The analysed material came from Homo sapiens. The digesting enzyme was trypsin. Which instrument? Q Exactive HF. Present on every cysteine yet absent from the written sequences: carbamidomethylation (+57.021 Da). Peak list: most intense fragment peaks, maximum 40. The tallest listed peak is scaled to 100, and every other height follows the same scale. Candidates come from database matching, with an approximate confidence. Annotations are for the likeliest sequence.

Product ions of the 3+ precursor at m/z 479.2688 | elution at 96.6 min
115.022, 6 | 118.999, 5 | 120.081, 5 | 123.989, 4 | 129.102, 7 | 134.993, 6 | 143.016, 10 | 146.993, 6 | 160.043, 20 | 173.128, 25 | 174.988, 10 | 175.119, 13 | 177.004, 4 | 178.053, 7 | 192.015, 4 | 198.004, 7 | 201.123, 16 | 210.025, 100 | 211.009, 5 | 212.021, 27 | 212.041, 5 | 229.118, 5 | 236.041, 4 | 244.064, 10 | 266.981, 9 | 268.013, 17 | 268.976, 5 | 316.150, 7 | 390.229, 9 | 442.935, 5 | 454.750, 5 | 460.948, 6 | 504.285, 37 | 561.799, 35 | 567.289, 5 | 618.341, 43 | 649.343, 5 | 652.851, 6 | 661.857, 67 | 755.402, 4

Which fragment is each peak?
a2 173.128
y1 175.119
b2 201.123
LD internal 229.118
SLD internal 316.150
y6^2+ 390.229
y7^2+ 454.750
y8^2+ 504.285
y9^2+ 561.799
y10^2+ 618.341
y5-NH3 649.343
y11-H2O^2+ 652.851
y11^2+ 661.857

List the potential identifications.
LSLDVEIATYRR (confident, 99%)

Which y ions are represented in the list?
y1, y6, y7, y8, y9, y10 and y11.

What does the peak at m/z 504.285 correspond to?
m/z 504.285 = y8^2+; the last 8 residues (VEIATYRR), charge 2+.

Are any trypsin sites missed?
Missed sites: 1, after R11.

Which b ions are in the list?
b2.